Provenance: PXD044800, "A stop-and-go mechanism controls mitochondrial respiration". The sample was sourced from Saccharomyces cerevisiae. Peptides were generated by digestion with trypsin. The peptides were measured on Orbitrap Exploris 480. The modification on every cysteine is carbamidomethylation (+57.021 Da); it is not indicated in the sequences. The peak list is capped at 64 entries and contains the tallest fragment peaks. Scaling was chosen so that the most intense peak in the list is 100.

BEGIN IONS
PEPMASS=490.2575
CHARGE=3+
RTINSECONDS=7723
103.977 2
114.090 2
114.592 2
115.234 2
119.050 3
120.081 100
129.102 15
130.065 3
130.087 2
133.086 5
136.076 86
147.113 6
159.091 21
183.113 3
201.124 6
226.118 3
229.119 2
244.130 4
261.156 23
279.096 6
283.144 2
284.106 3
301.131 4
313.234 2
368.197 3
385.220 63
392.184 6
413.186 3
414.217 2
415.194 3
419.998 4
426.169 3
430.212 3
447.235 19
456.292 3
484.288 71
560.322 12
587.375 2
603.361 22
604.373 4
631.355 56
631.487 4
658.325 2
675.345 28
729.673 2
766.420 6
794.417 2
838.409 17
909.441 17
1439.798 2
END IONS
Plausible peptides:
* RIDVFYDLWNK, probability 0.99
Modified residues: none
Elemental formula: C70H101N17O18
Monoisotopic mass: 1467.7510 Da
Matched intensity: 91%
Cleavages seen: 8 of 10
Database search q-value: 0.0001
Species: Saccharomyces cerevisiae
Precursor neutral mass: 1467.751 Da
Residues whose order the peaks leave open: R1-D3
Fragment assignments: F immonium at 120.081; y1-H2O at 129.102; y1-NH3 at 130.087; Y immonium at 136.076; y1 at 147.113; W immonium at 159.091; internal ID-CO at 201.124; internal ID at 229.119; y2-NH3 at 244.130; y2 at 261.156; internal YD at 279.096; internal WN at 301.131; b3-NH3 at 368.197; b3 at 385.220; internal YDL at 392.184; internal DLW at 415.194; y3-NH3 at 430.212; y3 at 447.235; a4 at 456.292; b4 at 484.288; y4 at 560.322; a5 at 603.361; b5 at 631.355; y5-NH3 at 658.325; y5 at 675.345; a6 at 766.420; b6 at 794.417; y6 at 838.409; b7 at 909.441